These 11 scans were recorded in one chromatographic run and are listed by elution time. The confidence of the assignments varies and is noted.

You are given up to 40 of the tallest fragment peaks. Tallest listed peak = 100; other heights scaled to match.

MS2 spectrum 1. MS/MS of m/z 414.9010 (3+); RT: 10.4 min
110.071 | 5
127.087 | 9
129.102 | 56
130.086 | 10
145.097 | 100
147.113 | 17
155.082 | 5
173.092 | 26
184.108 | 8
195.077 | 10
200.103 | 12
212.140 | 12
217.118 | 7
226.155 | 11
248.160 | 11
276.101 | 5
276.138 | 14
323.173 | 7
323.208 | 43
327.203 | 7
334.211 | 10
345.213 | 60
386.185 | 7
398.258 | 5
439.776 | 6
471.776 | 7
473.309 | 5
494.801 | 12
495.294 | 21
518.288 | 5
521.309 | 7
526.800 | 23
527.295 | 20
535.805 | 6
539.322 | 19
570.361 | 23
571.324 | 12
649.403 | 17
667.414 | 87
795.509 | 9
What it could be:
- TAQM[Oxidation]KPPKPTK: 99%
Molecular formula: C54H95N15O16S; Theoretical neutral mass: 1241.6802 Da; Matched intensity: 86%; Order not fixed by the main ion series: none
Peaks accounted for:
147.113,y1
248.160,y2
345.213,y3
473.309,y4
570.361,y5
667.414,y6
334.211,y6(2+)
795.509,y7
398.258,y7(2+)
471.776,y8(2+)
535.805,y9(2+)
571.324,y10(2+)
173.092,b2
129.102,y1-H2O
130.086,y1-NH3
327.203,y3-H2O
649.403,y6-H2O
439.776,y8-CH4SO(2+)
526.800,y9-H2O(2+)
527.295,y9-NH3(2+)
539.322,y10-CH4SO(2+)
155.082,b2-H2O
145.097,a2
200.103,internal-AQ
226.155,internal-KP
276.101,internal-QM[Oxidation]
276.138,internal-M[Oxidation]K
323.208,internal-KPP
521.309,internal-PPKPT

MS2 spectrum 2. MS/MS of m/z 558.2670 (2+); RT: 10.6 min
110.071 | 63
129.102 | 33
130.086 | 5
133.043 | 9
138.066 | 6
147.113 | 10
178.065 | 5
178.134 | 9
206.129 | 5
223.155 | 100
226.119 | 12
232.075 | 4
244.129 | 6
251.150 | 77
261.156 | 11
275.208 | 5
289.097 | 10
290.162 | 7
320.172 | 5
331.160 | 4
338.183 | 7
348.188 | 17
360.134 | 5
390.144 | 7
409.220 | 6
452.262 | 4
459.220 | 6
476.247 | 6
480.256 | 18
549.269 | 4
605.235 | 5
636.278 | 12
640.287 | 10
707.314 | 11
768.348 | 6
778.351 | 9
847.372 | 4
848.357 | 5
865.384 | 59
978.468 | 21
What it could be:
- HLSAAC[Carbamidomethyl]QSNK: 99%
Molecular formula: C44H74N16O16S; Theoretical neutral mass: 1114.5189 Da; Matched intensity: 90%; Order not fixed by the main ion series: none
Peaks accounted for:
147.113,y1
261.156,y2
348.188,y3
476.247,y4
636.278,y5
707.314,y6
778.351,y7
865.384,y8
978.468,y9
251.150,b2
338.183,b3
409.220,b4
480.256,b5
640.287,b6
768.348,b7
129.102,y1-H2O
130.086,y1-NH3
244.129,y2-NH3
331.160,y3-NH3
459.220,y4-NH3
847.372,y8-H2O
848.357,y8-NH3
320.172,b3-H2O
223.155,a2
452.262,a5
232.075,internal-AC[Carbamidomethyl]
289.097,internal-C[Carbamidomethyl]Q
360.134,internal-AC[Carbamidomethyl]Q
390.144,internal-SAAC[Carbamidomethyl]
110.071,immonium H
133.043,immonium C(cam)

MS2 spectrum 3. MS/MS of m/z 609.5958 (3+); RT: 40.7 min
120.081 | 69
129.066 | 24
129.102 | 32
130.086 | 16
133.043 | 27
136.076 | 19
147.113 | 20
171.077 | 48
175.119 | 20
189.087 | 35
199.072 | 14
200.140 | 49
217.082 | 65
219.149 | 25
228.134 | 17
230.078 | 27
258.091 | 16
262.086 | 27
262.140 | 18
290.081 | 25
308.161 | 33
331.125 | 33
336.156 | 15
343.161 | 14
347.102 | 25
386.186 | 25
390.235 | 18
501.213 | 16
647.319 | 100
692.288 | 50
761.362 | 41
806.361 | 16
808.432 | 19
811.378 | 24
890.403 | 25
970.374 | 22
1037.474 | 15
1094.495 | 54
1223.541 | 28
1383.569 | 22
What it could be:
- TDNIC[Carbamidomethyl]EGFENPC[Carbamidomethyl]KDK: 99%
Molecular formula: C74H115N21O29S2; Theoretical neutral mass: 1825.7611 Da; Matched intensity: 78%; Order not fixed by the main ion series: T1-D2, P11-C12
Peaks accounted for:
147.113,y1
262.140,y2
390.235,y3
647.319,y5
761.362,y6
890.403,y7
1037.474,y8
1094.495,y9
1223.541,y10
1383.569,y11
692.288,y11(2+)
217.082,b2
331.125,b3
129.102,y1-H2O
130.086,y1-NH3
199.072,b2-H2O
189.087,a2
200.140,internal-NI-CO
228.134,internal-NI
230.078,internal-DN
258.091,internal-PC[Carbamidomethyl]
262.086,internal-C[Carbamidomethyl]E-CO
290.081,internal-C[Carbamidomethyl]E
343.161,internal-DNI
347.102,internal-C[Carbamidomethyl]EG
386.186,internal-PC[Carbamidomethyl]K
501.213,internal-PC[Carbamidomethyl]KD
120.081,immonium F
133.043,immonium C(cam)

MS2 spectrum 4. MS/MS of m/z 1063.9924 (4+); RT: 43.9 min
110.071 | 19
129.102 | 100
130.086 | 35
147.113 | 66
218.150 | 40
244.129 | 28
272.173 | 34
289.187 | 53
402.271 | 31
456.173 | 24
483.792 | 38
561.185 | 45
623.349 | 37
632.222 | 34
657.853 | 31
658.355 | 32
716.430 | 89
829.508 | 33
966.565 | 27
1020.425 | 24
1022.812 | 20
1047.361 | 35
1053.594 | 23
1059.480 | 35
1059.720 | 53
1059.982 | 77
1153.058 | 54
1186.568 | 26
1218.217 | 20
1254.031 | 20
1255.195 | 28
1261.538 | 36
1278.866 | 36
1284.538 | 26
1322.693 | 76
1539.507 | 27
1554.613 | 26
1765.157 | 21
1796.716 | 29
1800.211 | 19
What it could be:
- QTEDKGVQC[Carbamidomethyl]EEEEEEKKDSGVASTEDSSSSHITAAAIAAK with an M+1 precursor: 60%
- none of these: 40%
Peaks accounted for:
147.113,y1
218.150,y2
289.187,y3
402.271,y4
716.430,y8
829.508,y9
966.565,y10
483.792,y10(2+)
1053.594,y11
657.853,y14(2+)
129.102,y1-H2O
130.086,y1-NH3
456.173,b4-H2O
1059.480,precursor-NH3(4+)
244.129,internal-SGV
110.071,immonium H
658.355,y14(2+) 13C

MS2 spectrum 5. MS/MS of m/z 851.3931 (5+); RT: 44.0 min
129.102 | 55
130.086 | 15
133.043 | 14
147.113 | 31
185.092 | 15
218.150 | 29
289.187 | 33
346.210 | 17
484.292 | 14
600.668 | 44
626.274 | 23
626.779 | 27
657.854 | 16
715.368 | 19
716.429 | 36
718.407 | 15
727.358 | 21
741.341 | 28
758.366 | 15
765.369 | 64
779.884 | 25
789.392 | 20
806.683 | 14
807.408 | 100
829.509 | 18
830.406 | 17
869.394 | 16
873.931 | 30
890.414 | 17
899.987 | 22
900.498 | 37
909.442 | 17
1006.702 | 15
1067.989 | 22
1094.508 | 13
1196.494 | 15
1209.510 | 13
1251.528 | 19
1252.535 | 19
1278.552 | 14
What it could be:
- QTEDKGVQC[Carbamidomethyl]EEEEEEKKDSGVASTEDSSSSHITAAAIAAK with an M+1 precursor: 90%
Molecular formula: C171H279N49O75S; Theoretical neutral mass: 4250.9245 Da; Matched intensity: 43%; Order not fixed by the main ion series: Q1-V7, Q8-V21, S27-H31, T33-I37
Peaks accounted for:
147.113,y1
218.150,y2
289.187,y3
716.429,y8
829.509,y9
657.854,y14(2+)
715.368,y15(2+)
779.884,y16(2+)
830.406,y17(2+)
873.931,y18(2+)
909.442,y19(2+)
758.366,b7
129.102,y1-H2O
130.086,y1-NH3
741.341,b7-NH3
869.394,b8-NH3
1209.510,b21-NH3(2+)
133.043,immonium C(cam)

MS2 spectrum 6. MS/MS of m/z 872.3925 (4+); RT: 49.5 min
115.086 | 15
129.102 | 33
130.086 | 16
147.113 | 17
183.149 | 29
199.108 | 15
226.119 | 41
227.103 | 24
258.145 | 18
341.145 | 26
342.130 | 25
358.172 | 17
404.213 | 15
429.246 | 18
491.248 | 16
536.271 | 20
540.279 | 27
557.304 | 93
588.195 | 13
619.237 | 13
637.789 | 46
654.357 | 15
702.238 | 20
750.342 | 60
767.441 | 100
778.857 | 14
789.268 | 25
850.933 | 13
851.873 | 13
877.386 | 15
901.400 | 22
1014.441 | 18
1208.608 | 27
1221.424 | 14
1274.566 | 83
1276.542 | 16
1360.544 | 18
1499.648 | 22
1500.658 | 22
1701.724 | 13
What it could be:
- KASAAQPIPENMDN[Deamidated]SMVSDPQPYHEDAASGAEK: 35%
- KASAAQPIPEN[Deamidated]MDNSMVSDPQPYHEDAASGAEK: 30%
- KASAAQPIPENMDNSMVSDPQ[Deamidated]PYHEDAASGAEK: 20%
Peaks accounted for, assuming the first:
147.113,y1
404.213,y4
491.248,y5
877.386,y9
1014.441,y10
1274.566,y12
637.789,y12(2+)
1499.648,y14
750.342,y14(2+)
1701.724,y16
1360.544,y25(2+)
429.246,b5
557.304,b6
654.357,b7
767.441,b8
129.102,y1-H2O
130.086,y1-NH3
258.145,y2-H2O
540.279,b6-NH3
199.108,internal-PE-CO
226.119,internal-QP
227.103,internal-PE
341.145,internal-PEN
358.172,internal-SAAQ
702.238,internal-PENMDN[Deamidated]
1500.658,y14 13C

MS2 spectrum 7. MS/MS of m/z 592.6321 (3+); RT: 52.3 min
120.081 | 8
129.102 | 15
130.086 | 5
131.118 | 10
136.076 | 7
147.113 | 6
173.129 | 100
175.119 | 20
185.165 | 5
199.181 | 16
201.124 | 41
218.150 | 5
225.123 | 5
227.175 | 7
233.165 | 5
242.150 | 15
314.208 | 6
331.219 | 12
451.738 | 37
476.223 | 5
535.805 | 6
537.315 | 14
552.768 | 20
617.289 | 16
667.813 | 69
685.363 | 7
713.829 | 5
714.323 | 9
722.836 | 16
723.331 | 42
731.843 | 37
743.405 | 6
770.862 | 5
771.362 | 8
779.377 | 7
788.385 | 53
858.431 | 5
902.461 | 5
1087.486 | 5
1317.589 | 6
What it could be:
- SLLQTESDAEELERR: 99%
Molecular formula: C72H122N22O30; Theoretical neutral mass: 1774.8697 Da; Matched intensity: 80%; Order not fixed by the main ion series: S1-L2, S7-D8, A9-E13
Peaks accounted for:
175.119,y1
331.219,y2
902.461,y7
451.738,y7(2+)
552.768,y9(2+)
617.289,y10(2+)
667.813,y11(2+)
731.843,y12(2+)
788.385,y13(2+)
201.124,b2
314.208,b3
685.363,y5-NH3
1317.589,y11-NH3
722.836,y12-H2O(2+)
723.331,y12-NH3(2+)
779.377,y13-H2O(2+)
173.129,a2
199.181,internal-LL-CO
227.175,internal-LL
242.150,internal-LQ

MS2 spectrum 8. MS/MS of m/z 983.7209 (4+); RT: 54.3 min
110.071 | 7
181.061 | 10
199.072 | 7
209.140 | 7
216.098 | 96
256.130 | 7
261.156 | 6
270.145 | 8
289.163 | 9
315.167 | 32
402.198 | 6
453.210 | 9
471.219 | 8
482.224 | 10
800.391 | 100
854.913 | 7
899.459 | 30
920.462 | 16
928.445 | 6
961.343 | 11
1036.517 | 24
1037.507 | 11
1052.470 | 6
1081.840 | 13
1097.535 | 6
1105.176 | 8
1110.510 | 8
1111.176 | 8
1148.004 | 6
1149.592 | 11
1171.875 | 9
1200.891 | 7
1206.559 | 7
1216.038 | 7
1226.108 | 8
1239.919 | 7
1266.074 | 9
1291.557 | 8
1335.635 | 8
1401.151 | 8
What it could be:
- SQVSSISGGQSDQGYGSKDELIKDDAEIHVPEEQAAR with an M+1 precursor: 90%
Molecular formula: C163H260N48O65; Theoretical neutral mass: 3929.8515 Da; Matched intensity: 56%; Order not fixed by the main ion series: S1-Q2, S5-E27, P31-R37
Peaks accounted for:
800.391,y7
899.459,y8
1036.517,y9
1149.592,y10
216.098,b2
315.167,b3
402.198,b4
199.072,b2-NH3
471.219,b5-H2O
110.071,immonium H

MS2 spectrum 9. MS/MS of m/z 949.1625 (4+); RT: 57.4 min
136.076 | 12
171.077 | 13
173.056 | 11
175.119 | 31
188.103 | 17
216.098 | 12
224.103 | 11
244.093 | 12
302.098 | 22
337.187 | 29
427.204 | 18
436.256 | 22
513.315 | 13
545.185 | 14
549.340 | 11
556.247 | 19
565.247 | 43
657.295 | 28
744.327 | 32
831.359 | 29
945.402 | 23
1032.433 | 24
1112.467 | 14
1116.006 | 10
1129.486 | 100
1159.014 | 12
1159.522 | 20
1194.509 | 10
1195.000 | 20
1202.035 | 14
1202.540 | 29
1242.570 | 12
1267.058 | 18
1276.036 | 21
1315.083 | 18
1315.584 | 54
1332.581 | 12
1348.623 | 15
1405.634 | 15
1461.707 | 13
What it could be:
- DGENEEESTKDELSSQLTEHEYLPSNSSTEHDR with an M+1 precursor: 90%
Molecular formula: C153H234N44O69; Theoretical neutral mass: 3791.6154 Da; Matched intensity: 68%; Order not fixed by the main ion series: D1-G2, N4-E5, E6-L13, S14-E21, H31-D32
Peaks accounted for:
175.119,y1
427.204,y3
556.247,y4
657.295,y5
744.327,y6
831.359,y7
945.402,y8
1032.433,y9
1129.486,y10
565.247,y10(2+)
1242.570,y11
1405.634,y12
1159.014,y20(2+)
173.056,b2
302.098,b3
545.185,b5
1194.509,b21(2+)
1276.036,b22(2+)
1332.581,b23(2+)
1112.467,y10-NH3
188.103,internal-SQ-CO
216.098,internal-SQ
244.093,internal-EN
136.076,immonium Y
1159.522,y20(2+) 13C
1195.000,b21(2+) 13C

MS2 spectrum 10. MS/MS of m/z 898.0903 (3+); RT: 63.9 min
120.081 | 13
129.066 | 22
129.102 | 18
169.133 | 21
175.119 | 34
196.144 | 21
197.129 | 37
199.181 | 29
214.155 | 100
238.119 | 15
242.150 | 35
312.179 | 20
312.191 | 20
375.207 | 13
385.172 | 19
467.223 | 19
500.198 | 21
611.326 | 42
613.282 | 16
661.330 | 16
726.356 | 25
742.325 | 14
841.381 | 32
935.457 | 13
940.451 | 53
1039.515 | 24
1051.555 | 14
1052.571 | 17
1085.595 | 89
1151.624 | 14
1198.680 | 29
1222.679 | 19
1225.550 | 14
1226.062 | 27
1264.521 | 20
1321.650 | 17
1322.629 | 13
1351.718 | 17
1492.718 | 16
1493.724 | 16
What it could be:
- QIPSAEDLETDGGGPGQVVDDGLEHR with an M+1 precursor: 90%
Molecular formula: C111H175N33O45; Theoretical neutral mass: 2690.2420 Da; Matched intensity: 52%; Order not fixed by the main ion series: Q1-I2, P3-D11, P15-Q17, G22-E24
Peaks accounted for:
175.119,y1
312.179,y2
611.326,y5
726.356,y6
841.381,y7
940.451,y8
1039.515,y9
1321.650,y12
661.330,y12(2+)
1492.718,y15
1225.550,y24(2+)
242.150,b2
214.155,a2
385.172,internal-PSAE
500.198,internal-PSAED
613.282,internal-PSAEDL
1226.062,y24(2+) 13C
1493.724,y15 13C

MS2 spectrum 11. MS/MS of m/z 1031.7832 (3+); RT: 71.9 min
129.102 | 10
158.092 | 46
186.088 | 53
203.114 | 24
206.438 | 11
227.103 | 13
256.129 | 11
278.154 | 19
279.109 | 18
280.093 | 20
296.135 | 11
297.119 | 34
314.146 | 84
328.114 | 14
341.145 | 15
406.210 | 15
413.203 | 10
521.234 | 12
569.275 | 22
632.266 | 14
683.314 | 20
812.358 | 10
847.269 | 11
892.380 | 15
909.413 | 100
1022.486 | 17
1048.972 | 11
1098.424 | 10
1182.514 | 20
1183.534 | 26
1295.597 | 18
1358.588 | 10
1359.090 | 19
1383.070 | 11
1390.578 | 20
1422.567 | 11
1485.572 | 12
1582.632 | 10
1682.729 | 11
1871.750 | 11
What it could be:
- NAQPDDLM[Oxidation]NMQHC[Carbamidomethyl]NLLC[Carbamidomethyl]LPENYQMK: 50%
- NAQPDDLMNM[Oxidation]QHC[Carbamidomethyl]NLLC[Carbamidomethyl]LPENYQMK: 40%
Peaks accounted for, assuming the first:
278.154,y2
406.210,y3
569.275,y4
683.314,y5
812.358,y6
909.413,y7
1022.486,y8
1182.514,y9
1295.597,y10
1390.578,y22(2+)
186.088,b2
314.146,b3
129.102,y1-H2O
892.380,y7-NH3
296.135,b3-H2O
297.119,b3-NH3
158.092,a2
227.103,internal-PE
328.114,internal-PDD
341.145,internal-QPD
632.266,internal-PENYQ

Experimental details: Source species: Homo sapiens. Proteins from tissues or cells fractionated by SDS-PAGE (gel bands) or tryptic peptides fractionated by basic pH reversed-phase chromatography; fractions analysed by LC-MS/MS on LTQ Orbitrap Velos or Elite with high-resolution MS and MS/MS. Experimental condition: clinical group: histologically normal; time: adult; material: testis; extract: basic reversed-phase peptide fractionation; method: basic reversed-phase fractionation, LTQ Orbitrap Elite; fraction: 19. Proteolysis was carried out with trypsin. Ion dissociation was performed by HCD.